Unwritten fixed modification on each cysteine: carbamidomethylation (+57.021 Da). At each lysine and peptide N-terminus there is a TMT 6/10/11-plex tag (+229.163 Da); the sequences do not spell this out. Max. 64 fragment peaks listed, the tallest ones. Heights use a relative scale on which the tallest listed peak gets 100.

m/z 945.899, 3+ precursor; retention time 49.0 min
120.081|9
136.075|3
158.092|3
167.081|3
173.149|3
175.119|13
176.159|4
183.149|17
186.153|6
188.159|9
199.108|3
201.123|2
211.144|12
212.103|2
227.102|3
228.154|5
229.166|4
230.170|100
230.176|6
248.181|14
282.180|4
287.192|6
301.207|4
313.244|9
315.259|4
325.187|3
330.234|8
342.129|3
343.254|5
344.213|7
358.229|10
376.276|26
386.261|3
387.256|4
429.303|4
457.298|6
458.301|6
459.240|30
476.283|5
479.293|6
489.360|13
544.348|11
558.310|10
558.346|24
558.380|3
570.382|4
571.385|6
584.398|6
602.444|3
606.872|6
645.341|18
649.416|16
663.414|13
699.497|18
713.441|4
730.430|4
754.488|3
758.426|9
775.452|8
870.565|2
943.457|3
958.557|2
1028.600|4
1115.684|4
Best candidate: NDVSLKPLPLATEEGNPLLK
Assignment confidence: secure
Next best: n/a
Chemical formula: C120[13C]12H222N27[15N]3O37
Calculated mass: 2834.6726 Da
Intensity explained: 52%
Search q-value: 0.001
Neutral mass: 2834.675 Da
Annotated peaks:
whole tag: 230.170
b(2): 459.240
y(1): 376.276
b(6)^2: 558.346
y(4): 699.497
b(4): 645.341
y(2): 489.360
b(8)^2: 663.414
b(3): 558.310
b(5): 758.426
b(1): 344.213
b(7)^2: 606.872
a(5): 730.430
b(6): 1115.684
int. PLA: 282.180
int. SLK: 558.380
int. NPL: 325.187
y(3): 602.444
y(6): 870.565

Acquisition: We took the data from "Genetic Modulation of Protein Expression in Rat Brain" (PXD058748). The sample originates from Rattus norvegicus. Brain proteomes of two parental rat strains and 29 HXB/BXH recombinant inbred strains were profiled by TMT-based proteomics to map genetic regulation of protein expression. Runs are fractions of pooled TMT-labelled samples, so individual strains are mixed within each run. Recorded for this sample: material: whole brain. The enzyme used for digestion was trypsin. The fragmentation method was HCD, and the measurements were made on Orbitrap Fusion.